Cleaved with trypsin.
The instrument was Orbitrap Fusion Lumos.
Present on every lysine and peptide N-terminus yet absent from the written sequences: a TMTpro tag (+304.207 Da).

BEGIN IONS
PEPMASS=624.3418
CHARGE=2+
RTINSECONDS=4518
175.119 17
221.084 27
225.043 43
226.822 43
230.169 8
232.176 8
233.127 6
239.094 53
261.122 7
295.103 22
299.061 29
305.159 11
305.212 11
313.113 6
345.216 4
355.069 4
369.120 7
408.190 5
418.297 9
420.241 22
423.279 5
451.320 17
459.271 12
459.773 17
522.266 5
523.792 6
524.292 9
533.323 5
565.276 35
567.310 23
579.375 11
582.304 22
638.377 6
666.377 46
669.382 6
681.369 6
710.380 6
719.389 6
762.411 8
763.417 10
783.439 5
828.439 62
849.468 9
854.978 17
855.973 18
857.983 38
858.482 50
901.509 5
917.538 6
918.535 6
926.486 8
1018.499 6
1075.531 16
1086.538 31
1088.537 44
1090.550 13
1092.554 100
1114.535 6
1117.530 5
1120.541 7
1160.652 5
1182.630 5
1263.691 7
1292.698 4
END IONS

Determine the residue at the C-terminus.
Residue: arginine (R).

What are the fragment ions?
175.119: y(1) | 305.159: y(2)-NH3 | 305.212: intact tag | 408.190: internal PYF | 420.241: b(1) | 565.276: y(4)-NH3 | 567.310: b(2) | 582.304: y(4) | 638.377: a(3) | 666.377: b(3) | 681.369: y(5) | 828.439: y(6) | 926.486: b(5)

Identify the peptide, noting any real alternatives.
DFVPYFR (confident)

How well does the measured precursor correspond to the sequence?
m/z calculated: 624.3408. Resulting error: +1.6 ppm.

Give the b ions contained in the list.
b1, b2, b3 and b5.

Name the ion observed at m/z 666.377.
m/z 666.377 is identified as b(3), representing the first 3 residues (DFV), charge 1+.